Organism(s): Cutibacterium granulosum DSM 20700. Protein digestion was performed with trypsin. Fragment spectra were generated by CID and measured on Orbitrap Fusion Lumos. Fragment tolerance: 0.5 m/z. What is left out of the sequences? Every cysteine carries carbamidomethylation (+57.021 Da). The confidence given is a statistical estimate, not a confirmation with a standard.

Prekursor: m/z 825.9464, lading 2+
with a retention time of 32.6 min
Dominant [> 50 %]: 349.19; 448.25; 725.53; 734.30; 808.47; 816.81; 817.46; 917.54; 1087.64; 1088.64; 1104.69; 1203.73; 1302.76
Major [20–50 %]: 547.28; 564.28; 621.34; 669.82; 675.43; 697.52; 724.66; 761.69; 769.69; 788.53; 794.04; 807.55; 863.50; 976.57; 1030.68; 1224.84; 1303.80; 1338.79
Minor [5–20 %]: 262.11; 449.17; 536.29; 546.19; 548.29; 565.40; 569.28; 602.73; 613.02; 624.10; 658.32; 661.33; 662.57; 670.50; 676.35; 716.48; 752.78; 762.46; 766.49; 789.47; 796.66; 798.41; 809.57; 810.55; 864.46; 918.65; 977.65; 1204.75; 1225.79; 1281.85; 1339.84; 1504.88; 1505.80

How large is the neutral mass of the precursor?
1649.878 Da; that is (m/z − 1.00728) times 2.

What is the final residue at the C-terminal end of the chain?
K, lysine.

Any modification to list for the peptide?
No modifications to list.

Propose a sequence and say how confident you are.
LAQGGHGIEIQVVSDK - near certain, 99%

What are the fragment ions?
y2 (262.11), y3 (349.19), y4 (448.25), y4 13C (449.17), a6 (536.29), y5 or b6-17 (547.28), b6 (564.28), b6 13C (565.40), y11(2+) (613.02), b7 (621.34), y6-17 (658.32), y13(2+) (669.82), y6 (675.43), y6 13C (676.35), b8-18 (716.48), b8 or y14(2+) (734.30), y15(2+) (769.69), y7 (788.53), y7 13C (789.47), precursor-18(2+) (816.81), b9 (863.50), b9 13C (864.46), y8 (917.54), y8 13C (918.65), b10 (976.57), b10 13C (977.65), y9 (1030.68), y10 (1087.64), y10 13C (1088.64), b11 (1104.69), b12 (1203.73), b12 13C (1204.75), y11 (1224.84), y11 13C (1225.79), y12 (1281.85), b13 (1302.76), b13 13C (1303.80), y13 (1338.79), y13 13C (1339.84), b15 (1504.88), b15 13C (1505.80)

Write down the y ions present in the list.
y2, y3, y4, y6, y7, y8, y9, y10, y11, y12, y13 and y15.

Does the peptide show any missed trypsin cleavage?
No site was missed.